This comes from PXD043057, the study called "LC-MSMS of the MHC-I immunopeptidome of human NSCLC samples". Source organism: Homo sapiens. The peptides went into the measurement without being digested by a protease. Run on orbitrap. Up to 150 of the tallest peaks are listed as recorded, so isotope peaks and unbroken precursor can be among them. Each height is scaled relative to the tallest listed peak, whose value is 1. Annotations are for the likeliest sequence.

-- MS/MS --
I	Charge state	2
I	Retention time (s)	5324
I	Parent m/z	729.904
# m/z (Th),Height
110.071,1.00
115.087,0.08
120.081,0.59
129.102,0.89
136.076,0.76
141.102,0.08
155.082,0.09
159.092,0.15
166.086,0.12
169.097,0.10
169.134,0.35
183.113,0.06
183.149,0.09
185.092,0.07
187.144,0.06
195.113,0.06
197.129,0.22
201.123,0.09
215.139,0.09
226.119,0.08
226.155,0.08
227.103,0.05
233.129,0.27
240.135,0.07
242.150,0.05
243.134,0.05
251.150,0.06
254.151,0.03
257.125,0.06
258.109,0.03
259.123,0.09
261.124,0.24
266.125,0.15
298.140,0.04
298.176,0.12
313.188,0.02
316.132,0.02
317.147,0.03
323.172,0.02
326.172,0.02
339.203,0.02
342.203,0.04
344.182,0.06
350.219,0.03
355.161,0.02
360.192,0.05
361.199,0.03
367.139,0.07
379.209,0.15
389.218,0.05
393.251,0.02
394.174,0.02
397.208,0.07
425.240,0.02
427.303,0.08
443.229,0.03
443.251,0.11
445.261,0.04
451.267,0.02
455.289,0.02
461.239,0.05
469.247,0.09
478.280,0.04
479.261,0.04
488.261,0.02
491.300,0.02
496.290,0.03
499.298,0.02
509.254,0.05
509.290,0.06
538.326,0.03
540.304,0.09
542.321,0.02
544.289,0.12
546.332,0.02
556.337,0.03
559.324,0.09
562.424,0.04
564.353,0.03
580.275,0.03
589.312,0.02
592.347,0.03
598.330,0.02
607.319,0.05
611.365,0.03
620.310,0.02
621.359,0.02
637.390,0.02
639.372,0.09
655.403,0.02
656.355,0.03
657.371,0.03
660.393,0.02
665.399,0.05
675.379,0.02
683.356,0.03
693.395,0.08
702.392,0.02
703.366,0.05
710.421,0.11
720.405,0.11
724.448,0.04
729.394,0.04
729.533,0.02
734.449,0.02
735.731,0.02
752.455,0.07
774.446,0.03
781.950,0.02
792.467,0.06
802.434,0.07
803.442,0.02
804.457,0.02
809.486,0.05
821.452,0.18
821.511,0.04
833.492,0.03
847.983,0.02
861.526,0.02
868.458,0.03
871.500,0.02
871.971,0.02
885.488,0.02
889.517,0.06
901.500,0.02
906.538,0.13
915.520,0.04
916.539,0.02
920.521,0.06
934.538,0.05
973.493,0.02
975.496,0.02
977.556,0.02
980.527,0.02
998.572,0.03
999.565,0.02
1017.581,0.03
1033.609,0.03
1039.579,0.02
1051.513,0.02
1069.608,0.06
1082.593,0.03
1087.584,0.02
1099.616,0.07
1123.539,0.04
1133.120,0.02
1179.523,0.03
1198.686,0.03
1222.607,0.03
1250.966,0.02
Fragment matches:
166.086,y1 +F
544.289,y4 +HQI
657.371,y5 +L
885.488,y7 +EV
998.572,y8 +L
1099.616,y9 +T
1198.686,y10 +V
261.124,b2 +YP
360.192,b3 +V
461.239,b4 +T
703.366,b6 +LE
802.434,b7 +V
915.520,b8 +L
389.218,y3-H2O
868.458,y7-NH3
1082.593,y9-NH3
639.372,y11-H2O^2
443.229,b4-H2O
233.129,a2
774.446,a7
298.176,internal PVT
326.172,internal TLE-H2O
342.203,internal LEV
344.182,internal TLE
350.219,internal VLH
379.209,internal LHQ
443.251,internal VTLE
455.289,internal LEVL
478.280,internal VLHQ
479.261,internal EVLH
540.304,internal PVTLE
110.071,immonium H
120.081,immonium F
136.076,immonium Y
803.442,b7 M+1
Proposed peptides:
1. YPVTLEVLHQIF - 99%
Chemical formula: C71H107N15O18; Theoretical neutral mass: 1457.7919 Da; Bond coverage: 8 of 11; Protein's organism: Homo sapiens; Observed mass: 1457.793 Da; Order not shown by the fragments: Y1-P2, H9-I11